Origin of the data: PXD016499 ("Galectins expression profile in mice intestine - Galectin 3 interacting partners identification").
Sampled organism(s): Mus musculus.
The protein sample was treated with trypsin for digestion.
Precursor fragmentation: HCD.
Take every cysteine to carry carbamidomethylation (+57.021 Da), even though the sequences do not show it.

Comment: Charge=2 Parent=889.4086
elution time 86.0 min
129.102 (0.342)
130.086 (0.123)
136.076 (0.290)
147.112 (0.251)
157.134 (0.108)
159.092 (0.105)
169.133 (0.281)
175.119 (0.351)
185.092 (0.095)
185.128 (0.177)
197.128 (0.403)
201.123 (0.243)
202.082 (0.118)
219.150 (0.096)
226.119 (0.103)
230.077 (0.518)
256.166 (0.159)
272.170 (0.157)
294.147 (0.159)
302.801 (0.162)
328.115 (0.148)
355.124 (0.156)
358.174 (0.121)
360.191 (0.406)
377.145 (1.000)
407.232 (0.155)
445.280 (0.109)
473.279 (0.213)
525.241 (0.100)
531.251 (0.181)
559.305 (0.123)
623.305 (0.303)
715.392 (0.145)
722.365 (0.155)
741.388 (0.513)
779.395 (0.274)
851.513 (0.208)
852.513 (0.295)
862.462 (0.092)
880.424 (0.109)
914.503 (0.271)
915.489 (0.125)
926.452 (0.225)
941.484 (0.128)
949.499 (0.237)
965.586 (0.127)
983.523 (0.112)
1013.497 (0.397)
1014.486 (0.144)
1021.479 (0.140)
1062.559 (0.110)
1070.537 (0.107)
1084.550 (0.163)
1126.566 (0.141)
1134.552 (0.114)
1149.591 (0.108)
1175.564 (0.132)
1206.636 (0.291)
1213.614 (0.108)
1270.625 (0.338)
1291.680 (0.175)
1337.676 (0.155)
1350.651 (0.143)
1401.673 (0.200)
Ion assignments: y1 +K 147.11, y2 +M[+15.9949] 294.15, y3 +L 407.23, y5 +SE 623.31, y7 +GV 779.40, y9 +SF 1013.50, y11 +SL 1213.61, y12 +G 1270.63, y13 +M 1401.67, b2 +ND 230.08, b3 +F 377.15, y1-18 129.10, y1-17 130.09, y5-64 559.31, y7-64 715.39, y8-64 862.46, y9-64 949.50, y12-64 1206.64, y13-64 1337.68, a2 202.08
Ranked matches: {"NDFMGSLSFGVSELM[+15.9949]K": "firm"}
Mods: oxidation on M15 | Molecular formula: C77H120N18O26S2 | Monoisotopic mass: 1776.8063 Da | Error: -2.0 ppm | Explained intensity: 40% | Protein match: Protein kinase C alpha type (Prkca, P20444) | Neutral mass: 1776.803 Da | Order not fixed by the main ion series: N1-D2, S6-L7, S8-F9, G10-V11, S12-E13